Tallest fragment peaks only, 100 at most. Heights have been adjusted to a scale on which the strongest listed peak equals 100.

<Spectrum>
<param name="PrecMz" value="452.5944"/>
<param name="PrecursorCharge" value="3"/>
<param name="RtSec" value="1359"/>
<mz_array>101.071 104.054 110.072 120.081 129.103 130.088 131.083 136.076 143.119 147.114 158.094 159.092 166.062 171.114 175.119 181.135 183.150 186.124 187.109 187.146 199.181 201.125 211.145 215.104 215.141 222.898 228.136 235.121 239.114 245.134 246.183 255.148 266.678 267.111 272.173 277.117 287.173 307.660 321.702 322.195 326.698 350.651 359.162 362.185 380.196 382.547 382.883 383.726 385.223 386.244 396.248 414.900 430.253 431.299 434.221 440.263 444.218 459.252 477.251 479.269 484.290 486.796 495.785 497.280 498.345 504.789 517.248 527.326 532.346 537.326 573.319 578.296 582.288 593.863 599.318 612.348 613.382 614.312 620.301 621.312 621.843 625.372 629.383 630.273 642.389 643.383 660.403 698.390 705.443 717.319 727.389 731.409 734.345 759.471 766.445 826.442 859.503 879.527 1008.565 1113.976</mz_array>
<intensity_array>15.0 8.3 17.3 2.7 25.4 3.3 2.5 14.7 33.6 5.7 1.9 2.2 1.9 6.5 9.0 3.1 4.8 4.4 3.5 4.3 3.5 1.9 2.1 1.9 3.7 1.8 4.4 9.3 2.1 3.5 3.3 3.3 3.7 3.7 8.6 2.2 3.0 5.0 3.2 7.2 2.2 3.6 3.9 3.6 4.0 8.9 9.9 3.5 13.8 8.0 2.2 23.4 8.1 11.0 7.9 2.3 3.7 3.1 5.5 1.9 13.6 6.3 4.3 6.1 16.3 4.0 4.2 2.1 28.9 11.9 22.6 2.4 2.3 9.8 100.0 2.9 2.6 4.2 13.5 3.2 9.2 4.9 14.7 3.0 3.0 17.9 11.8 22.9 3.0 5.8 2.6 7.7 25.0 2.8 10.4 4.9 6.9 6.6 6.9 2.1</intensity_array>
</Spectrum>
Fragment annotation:
104.054	immonium M
110.072	immonium H
158.094	y1-NH3
175.119	y1
183.150	a2
211.145	b2
255.148	y2-NH3
272.173	y2
362.185	int HEI-H2O
380.196	int HEI
382.547	y9³⁺
382.883	y9³⁺+i
383.726	y6²⁺
414.900	y10³⁺
440.263	y7²⁺
477.251	b4
495.785	y8-H2O²⁺
498.345	y4
504.789	y8²⁺
573.319	y9²⁺
612.348	y5-NH3
621.843	y10²⁺
629.383	y5
727.389	b6
766.445	y6
879.527	y7
1008.565	y8
ID: IPHEIHMILPR 99%
Theoretical neutral mass: 1354.7544 Da
Precursor mass error: +5.2 ppm
Bonds covered: 9 of 10
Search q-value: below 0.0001
Neutral mass: 1354.761 Da
Order not fixed by the main ion series: none
Probably mixed in: RIDVDVQTGKVK/3 at m/z 453.27, with y1 147.114, y2 246.183, b3 385.223, y4 431.299, b4 484.290, y5 532.346, b5 599.318, y6 660.403, b6 698.390, y7 759.471, b7 826.442

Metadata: Source organism: Acididesulfobacillus acetoxydans. The protein sample was treated with trypsin for digestion. Instrument: Orbitrap Exploris 480 (fragmentation by HCD).